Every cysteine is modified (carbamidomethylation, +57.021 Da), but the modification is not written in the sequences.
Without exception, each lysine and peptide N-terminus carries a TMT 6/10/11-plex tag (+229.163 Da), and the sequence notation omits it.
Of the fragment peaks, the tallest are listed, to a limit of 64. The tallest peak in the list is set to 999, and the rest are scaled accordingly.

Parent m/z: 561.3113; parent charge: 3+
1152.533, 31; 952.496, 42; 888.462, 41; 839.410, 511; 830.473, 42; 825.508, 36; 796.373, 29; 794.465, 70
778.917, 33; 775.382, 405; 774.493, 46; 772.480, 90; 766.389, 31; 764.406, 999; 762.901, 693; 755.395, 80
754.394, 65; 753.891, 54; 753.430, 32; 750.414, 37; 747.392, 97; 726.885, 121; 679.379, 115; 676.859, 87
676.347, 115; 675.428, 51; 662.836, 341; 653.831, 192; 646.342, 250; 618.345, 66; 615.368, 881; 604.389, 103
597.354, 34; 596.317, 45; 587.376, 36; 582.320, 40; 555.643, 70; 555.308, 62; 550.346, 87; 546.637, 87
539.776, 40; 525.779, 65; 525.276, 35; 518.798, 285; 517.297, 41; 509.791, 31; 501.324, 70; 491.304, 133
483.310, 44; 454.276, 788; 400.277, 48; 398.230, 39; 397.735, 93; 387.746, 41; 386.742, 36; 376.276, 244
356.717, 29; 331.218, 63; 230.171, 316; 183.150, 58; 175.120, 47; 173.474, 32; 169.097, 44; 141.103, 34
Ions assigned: none made
Proposed peptide: unidentified
Measured neutral mass: 1680.912 Da

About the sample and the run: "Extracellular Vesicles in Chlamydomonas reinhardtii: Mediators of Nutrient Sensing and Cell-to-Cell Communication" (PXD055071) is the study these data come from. The analysed material came from Chlamydomonas reinhardtii. Recorded for this sample: material: extracellular vesicles from culture medium. The protease here was trypsin. Acquisition details: instrument Orbitrap Fusion, fragmentation HCD.